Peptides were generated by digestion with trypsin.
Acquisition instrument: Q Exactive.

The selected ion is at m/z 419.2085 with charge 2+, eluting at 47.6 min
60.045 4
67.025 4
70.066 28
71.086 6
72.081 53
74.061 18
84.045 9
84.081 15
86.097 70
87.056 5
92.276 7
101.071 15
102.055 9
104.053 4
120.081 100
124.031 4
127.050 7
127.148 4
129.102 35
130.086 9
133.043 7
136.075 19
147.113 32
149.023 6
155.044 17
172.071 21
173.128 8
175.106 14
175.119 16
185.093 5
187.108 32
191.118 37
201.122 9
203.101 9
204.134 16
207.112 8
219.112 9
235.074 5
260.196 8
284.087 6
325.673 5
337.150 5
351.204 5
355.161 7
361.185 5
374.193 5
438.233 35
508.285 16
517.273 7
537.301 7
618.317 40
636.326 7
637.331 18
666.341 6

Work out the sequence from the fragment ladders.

In neutral form, the 2+ precursor at m/z 419.2085 has a mass of 836.402 Da.

y series, read from the C-terminus, beginning at water plus a proton (19.018):
y1 147.113: +128.095 = K
y2 204.134: +57.021 = G
y3 351.204: +147.070 = F
y4 438.233: +87.029 = S
y5 537.301: +99.068 = V
y6 666.341: +129.040 = E
Gap between the last y ion and the whole peptide (MH+): 171.07 = possibly G + N (order not shown)

Result: {171.07}EVSFGK, incomplete where a mass is shown.

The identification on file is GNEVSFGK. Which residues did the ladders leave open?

171.07 = GN (calculated 171.064)
Total: 836.403 Da calculated, 836.402 Da from the precursor.

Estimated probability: 0.99
Ion assignments:
mz,ion
147.113,y1
204.134,y2
351.204,y3
438.233,y4
537.301,y5
666.341,y6
172.071,b2
129.102,y1-H2O
130.086,y1-NH3
187.108,y2-NH3
155.044,b2-NH3
284.087,b3-NH3
60.045,S immonium
72.081,V immonium
84.045,E-H2O immonium
84.081,K-NH3 immonium
87.056,N immonium
102.055,E immonium
120.081,F immonium